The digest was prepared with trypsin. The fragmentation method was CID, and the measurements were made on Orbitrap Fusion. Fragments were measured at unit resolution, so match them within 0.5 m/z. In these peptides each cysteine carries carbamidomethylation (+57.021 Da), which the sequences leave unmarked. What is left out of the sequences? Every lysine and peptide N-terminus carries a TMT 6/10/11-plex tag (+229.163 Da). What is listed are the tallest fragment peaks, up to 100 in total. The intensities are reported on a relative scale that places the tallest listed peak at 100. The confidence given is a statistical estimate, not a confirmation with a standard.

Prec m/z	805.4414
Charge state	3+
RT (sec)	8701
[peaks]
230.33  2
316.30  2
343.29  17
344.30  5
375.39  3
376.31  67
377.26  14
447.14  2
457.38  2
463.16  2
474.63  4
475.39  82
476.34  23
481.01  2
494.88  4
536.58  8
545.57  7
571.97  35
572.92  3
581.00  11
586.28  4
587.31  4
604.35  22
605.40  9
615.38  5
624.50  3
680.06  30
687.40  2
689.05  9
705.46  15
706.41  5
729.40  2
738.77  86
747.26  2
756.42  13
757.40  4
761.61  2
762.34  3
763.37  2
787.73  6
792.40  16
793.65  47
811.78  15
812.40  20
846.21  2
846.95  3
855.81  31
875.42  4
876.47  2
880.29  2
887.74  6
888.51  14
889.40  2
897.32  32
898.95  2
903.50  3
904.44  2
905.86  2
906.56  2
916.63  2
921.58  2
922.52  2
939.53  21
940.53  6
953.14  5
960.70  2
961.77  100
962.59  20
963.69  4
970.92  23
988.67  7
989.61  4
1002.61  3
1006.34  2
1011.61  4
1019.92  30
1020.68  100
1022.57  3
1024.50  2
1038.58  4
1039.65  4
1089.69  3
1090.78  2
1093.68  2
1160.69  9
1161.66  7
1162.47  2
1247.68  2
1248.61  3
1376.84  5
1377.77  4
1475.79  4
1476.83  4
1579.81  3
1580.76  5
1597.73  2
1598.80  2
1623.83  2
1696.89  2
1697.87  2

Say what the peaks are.
961.77  b15-18^2+
738.77  b11^2+
475.39  y2
376.31  y1
571.97  b8-18^2+
897.32  b14-18^2+
855.81  b13^2+
1019.92  b16^2+
680.06  b10-18^2+
476.34  y2 isotope
970.92  b15^2+
604.35  y3
939.53  y6
812.40  b12^2+
343.29  b1
792.40  y5
705.46  y4
377.26  y1 isotope
581.00  b8^2+
605.40  y3 isotope
1160.69  b8
689.05  b10^2+
1161.66  b8 isotope
940.53  y6 isotope
706.41  y4 isotope
615.38  b9-18^2+
1376.84  b10
1475.79  b11
1476.83  b11 isotope
875.42  b5
1377.77  b10 isotope
1038.58  y7
624.50  b9^2+
1089.69  b7
1247.68  b9
876.47  b5 isotope

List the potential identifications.
1. IPFCQITASEVFSTEVK	almost certain

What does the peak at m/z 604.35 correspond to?
You are looking at y3 at m/z 604.35, which corresponds to the last 3 residues (EVK), charge 1+.